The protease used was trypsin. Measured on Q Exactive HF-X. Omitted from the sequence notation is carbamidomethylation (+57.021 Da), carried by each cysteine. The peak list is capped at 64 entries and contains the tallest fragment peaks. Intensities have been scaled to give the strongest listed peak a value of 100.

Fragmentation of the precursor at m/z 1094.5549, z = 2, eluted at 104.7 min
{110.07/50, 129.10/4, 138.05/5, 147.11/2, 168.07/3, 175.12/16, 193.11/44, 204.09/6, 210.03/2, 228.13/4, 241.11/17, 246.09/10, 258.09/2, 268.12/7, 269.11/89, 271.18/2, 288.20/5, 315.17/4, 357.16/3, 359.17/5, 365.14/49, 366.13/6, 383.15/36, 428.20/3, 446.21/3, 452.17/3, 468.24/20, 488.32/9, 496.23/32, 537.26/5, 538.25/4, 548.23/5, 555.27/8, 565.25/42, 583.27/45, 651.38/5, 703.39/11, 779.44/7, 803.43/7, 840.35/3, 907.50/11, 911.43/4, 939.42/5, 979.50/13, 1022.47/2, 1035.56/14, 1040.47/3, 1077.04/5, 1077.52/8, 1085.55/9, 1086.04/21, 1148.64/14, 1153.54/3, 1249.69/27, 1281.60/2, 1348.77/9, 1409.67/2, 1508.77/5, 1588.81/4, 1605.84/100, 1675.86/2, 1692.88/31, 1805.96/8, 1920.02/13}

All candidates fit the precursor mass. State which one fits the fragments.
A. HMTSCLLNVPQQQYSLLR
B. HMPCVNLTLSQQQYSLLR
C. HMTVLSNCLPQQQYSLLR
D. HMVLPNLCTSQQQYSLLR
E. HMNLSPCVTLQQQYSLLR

Choice E, HMNLSPCVTLQQQYSLLR. b and y ions that find a matching peak: 12 for A, 12 for B, 12 for C, 12 for D and 25 for E.

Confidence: 99%
Annotated peaks:
175.12,y1+
288.20,y2+
488.32,y4+
651.38,y5+
779.44,y6+
907.50,y7+
1035.56,y8+
1148.64,y9+
1249.69,y10+
1348.77,y11+
1605.84,y13+
803.43,y13++
1692.88,y14+
1805.96,y15+
1920.02,y16+
269.11,b2+
383.15,b3+
496.23,b4+
583.27,b5+
840.35,b7+
939.42,b8+
1040.47,b9+
1153.54,b10+
1281.60,b11+
1409.67,b12+
271.18,y2-NH3+
1588.81,y13-NH3+
1675.86,y14-NH3+
365.14,b3-H2O+
565.25,b5-H2O+
241.11,a2+
468.24,a4+
555.27,a5+
1085.55,prec-H2O++
1086.04,prec-NH3++
228.13,int. NL
246.09,int. MN
258.09,int. PC
315.17,int. NLS
357.16,int. PCV
359.17,int. MNL
446.21,int. MNLS
110.07,immonium H